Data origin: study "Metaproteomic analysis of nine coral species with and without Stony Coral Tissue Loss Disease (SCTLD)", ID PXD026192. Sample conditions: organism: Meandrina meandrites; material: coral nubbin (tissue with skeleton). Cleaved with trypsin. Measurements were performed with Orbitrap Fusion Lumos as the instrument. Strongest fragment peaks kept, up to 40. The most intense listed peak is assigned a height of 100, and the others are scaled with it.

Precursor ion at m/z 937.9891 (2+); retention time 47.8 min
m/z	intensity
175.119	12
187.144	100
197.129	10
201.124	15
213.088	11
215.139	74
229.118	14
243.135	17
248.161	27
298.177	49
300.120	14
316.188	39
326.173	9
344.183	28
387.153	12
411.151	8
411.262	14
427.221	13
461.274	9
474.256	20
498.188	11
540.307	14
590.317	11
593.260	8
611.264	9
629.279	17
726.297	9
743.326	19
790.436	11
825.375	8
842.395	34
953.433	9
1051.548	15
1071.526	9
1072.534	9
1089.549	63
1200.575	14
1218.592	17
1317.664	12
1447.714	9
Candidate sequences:
1. TITLEVEPSDSIENVKT	confident
Calculated mass: 1873.9521 Da | Intensity explained: 73% | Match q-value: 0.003 | Precursor neutral mass: 1873.964 Da | Specificity: one end was not made by the enzyme | Stretches of unproven order: T1-I2, L4-E5, P8-D10, S11-I12, N14-V15, K16-T17
Ion assignments: 187.144 -> a2, 197.129 -> b2-H2O, 201.124 -> internal SI, 215.139 -> b2, 229.118 -> internal EV, 243.135 -> internal LE, 248.161 -> y2, 298.177 -> b3-H2O, 300.120 -> internal PSD, 316.188 -> b3, 326.173 -> internal VEP, 344.183 -> internal TLE, 387.153 -> internal PSDS, 411.262 -> b4-H2O, 461.274 -> y4, 540.307 -> b5-H2O, 590.317 -> y5, 629.279 -> internal PSDSIE, 790.436 -> y7, 1089.549 -> y10, 1200.575 -> y11-H2O, 1218.592 -> y11, 1317.664 -> y12